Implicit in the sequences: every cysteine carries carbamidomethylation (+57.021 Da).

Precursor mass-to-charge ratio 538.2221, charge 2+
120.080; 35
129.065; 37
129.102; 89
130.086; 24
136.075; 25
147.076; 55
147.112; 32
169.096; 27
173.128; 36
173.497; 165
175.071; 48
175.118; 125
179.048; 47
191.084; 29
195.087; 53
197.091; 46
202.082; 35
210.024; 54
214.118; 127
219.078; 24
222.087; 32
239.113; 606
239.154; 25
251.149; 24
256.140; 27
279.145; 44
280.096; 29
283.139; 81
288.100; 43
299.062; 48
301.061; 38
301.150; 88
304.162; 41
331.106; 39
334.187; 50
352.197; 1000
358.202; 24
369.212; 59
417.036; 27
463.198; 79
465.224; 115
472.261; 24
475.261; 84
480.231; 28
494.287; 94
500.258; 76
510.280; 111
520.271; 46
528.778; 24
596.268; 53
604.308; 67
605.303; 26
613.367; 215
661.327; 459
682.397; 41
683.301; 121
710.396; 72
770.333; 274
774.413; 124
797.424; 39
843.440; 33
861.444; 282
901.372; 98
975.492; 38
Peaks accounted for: imm Y at 136.075 | a2 at 147.076 | b2 at 175.071 | y1 at 175.118 | b3-H2O at 288.100 | y2 at 304.162 | y4 at 596.268 | y5 at 683.301 | y6 at 770.333 | y7 at 901.372
Peptide matches: {"SSMSSYEER": "high, 90%"}
Mods: none
Share of listed intensity explained: 15%
Backbone bonds with an ion: 6 of 8
Neutral mass: 1074.430 Da
Likely interfering peptide: VNSLGETAQR [z=2] - b2 at 214.118 | b3 at 301.150 | y4 at 475.261 | y5 at 604.308 | y6 at 661.327 | y7 at 774.413 | y8 at 861.444 | y9 at 975.492

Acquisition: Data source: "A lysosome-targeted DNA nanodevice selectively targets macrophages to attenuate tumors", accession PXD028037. Sample from Mus musculus. The proteins underwent trypsin digestion. Instrument: Orbitrap Fusion Lumos (fragmentation by HCD).